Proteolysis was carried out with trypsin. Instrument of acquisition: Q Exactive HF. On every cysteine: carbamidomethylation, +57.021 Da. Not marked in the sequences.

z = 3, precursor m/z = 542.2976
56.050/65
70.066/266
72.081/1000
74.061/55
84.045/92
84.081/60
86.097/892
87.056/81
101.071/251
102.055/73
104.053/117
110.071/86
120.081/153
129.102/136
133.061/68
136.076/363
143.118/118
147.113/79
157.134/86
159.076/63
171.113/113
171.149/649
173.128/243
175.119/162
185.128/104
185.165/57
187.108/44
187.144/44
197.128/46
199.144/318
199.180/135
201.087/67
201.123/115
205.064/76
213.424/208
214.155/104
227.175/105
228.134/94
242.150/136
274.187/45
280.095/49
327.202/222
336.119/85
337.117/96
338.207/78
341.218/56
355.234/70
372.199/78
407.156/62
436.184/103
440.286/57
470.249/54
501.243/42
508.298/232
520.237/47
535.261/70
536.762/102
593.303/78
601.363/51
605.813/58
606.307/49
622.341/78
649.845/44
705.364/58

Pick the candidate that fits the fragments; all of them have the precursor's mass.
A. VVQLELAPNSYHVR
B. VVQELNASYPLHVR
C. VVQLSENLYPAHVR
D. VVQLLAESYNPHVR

D - VVQLLAESYNPHVR. Per candidate, the matched b and y ions number 7 for A, 5 for B, 7 for C and 11 for D.

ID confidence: very strong, 99%
Annotated peaks: 72.081 is immonium V | 86.097 is immonium L/I | 171.149 is a(2) | 136.076 is immonium Y | 199.144 is b(2) | 70.066 is immonium P | 101.071 is immonium Q | 508.298 is y(4) | 327.202 is b(3) | 175.119 is y(1) | 242.150 is int. QL | 199.180 is int. LL-CO | 227.175 is int. LL | 185.128 is int. LA | 214.155 is int. QL-CO | 536.762 is y(9)^2 | 228.134 is int. VQ | 84.045 is immonium E-H2O | 157.134 is int. LA-CO | 110.071 is immonium H | 87.056 is immonium N | 593.303 is y(10)^2 | 622.341 is y(5) | 102.055 is immonium E | 355.234 is int. QLL | 201.087 is int. AE | 705.364 is y(12)-NH3^2 | 440.286 is b(4) | 341.218 is int. VQL | 274.187 is y(2) | 649.845 is y(11)^2 | 501.243 is y(8)^2